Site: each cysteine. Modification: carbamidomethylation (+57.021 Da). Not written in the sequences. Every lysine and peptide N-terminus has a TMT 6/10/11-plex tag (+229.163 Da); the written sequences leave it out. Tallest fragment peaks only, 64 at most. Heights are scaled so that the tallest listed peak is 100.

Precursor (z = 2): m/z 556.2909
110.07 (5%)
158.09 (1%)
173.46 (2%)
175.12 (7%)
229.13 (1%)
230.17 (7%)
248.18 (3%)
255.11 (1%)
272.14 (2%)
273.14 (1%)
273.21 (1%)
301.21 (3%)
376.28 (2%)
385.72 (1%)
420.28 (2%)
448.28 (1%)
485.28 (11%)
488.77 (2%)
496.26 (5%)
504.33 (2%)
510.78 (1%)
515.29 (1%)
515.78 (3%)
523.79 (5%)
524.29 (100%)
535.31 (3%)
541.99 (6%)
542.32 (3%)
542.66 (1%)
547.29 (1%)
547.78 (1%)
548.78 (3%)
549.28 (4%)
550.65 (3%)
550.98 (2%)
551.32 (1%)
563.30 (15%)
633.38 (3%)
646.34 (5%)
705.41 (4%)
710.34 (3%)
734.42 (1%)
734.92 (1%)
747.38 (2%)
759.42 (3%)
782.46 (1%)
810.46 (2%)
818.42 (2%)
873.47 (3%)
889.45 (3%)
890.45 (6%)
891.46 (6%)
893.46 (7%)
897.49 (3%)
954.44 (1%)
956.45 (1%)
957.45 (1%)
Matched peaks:
158.09  y1-NH3
175.12  y1
230.17  intact tag
272.14  y2-NH3
273.21  a1
301.21  b1
420.28  a2
448.28  b2
485.28  y4-CH4SO
524.29  precursor-CH4SO++
535.31  a3
547.29  precursor-H2O++
547.78  precursor-NH3++
549.28  y4
563.30  b3
646.34  b4-CH4SO
710.34  b4
747.38  y6-CH4SO
759.42  b5-CH4SO
873.47  b6-CH4SO
Peptide candidates:
1. AFDM[+15.9949]INR, probability 0.99
Modifications: oxidation on M4
Elemental formula: C45[13C]4H79N12[15N]O14S
Mass error: -2.0 ppm
Bond coverage: 5 of 6
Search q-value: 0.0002

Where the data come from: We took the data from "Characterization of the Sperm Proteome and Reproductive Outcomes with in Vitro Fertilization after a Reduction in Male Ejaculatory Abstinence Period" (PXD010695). Origin (species): Homo sapiens. Proteins were proteolysed with trypsin. MS/MS on Orbitrap Fusion, fragmentation by HCD.